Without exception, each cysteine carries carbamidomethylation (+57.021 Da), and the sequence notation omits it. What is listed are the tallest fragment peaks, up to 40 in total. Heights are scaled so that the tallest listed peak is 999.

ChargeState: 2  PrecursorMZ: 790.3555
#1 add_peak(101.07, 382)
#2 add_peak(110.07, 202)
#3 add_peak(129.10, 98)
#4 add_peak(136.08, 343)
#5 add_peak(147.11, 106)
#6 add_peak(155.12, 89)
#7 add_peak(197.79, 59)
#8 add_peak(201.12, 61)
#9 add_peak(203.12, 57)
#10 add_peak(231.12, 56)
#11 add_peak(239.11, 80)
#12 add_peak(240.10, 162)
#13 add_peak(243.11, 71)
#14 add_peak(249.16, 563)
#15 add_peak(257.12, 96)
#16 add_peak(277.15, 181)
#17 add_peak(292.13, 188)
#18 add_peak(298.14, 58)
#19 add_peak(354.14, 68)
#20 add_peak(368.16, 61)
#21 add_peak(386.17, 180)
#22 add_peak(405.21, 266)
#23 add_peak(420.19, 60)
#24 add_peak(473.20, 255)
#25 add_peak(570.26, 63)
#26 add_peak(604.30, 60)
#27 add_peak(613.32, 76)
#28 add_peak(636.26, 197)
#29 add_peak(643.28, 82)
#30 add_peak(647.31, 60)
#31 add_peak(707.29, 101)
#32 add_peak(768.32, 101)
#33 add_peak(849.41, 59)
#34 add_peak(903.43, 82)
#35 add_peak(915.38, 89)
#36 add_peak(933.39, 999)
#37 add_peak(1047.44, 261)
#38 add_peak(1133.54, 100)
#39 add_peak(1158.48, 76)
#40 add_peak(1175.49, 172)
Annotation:
mz,ion
386.17,y3
473.20,y4
636.26,y5
707.29,y6
933.39,y8
1047.44,y9
1175.49,y10
277.15,b2
405.21,b3
647.31,b5
368.16,y3-H2O
915.38,y8-H2O
1158.48,y10-NH3
643.28,y11-H2O^2+
249.16,a2
239.11,int(HT)
243.11,int(QN)
257.12,int(QQ)
292.13,int(YQ)
298.14,int(PEA)
420.19,int(YQQ)
101.07,Q immonium
110.07,H immonium
136.08,Y immonium
Possible peptides:
1) IYQQNPEAYSHTE [almost certain]
Mods: none
Calculated mass: 1578.6951 Da
Explained intensity: 80%
Backbone bonds with an ion: 8 of 12
Protein match: Xylulose kinase (XYLB, O75191)
Taxon: Homo sapiens
Precursor neutral mass: 1578.696 Da

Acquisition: Biological source: Homo sapiens. Conditions of this sample: method: Q Exactive, LC-MS/MS. The fragments were produced by HCD.